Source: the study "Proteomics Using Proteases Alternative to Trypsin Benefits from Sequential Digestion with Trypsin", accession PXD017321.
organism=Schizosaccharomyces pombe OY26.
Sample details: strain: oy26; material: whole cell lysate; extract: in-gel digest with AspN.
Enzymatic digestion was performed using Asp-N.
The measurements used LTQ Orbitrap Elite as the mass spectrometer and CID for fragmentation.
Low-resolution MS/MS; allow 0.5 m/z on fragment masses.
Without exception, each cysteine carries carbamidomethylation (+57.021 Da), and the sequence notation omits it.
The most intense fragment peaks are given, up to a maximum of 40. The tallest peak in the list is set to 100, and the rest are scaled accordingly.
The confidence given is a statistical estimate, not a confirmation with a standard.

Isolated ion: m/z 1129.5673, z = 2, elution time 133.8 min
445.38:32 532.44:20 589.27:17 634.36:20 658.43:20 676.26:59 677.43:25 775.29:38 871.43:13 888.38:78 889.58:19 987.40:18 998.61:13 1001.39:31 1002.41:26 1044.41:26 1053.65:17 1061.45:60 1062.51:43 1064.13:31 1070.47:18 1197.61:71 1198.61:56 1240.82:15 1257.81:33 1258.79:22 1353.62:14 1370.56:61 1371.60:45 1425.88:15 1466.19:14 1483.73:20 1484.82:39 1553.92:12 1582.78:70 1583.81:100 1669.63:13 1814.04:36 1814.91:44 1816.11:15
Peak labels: 888.38 y9; 1197.61 y12; 1582.78 b16; 1370.56 b14; 1061.45 b11; 676.26 y7; 1198.61 y12 iso1; 1371.60 b14 iso1; 1814.91 b19 iso1; 1062.51 b11 iso1; 775.29 y8; 1814.04 b19; 1257.81 b13; 445.38 y4; 1001.39 y10; 1044.41 b11-NH3; 677.43 y7 iso1; 1258.79 b13 iso1; 532.44 y5; 634.36 b7; 1483.73 b15; 589.27 y6; 1353.62 b14-NH3; 1669.63 b17; 871.43 y9-NH3; 1553.92 y15
Sequence: DGIGGAYAENLPVILVSGSPNTN - 0.90
Molecular formula: C98H156N26O35 | Monoisotopic mass: 2257.1226 Da | Error: -1.1 ppm | Bond coverage: 10 of 22 | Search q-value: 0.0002 | From protein: Probable pyruvate decarboxylase Pdc101 (pdc101, Q92345)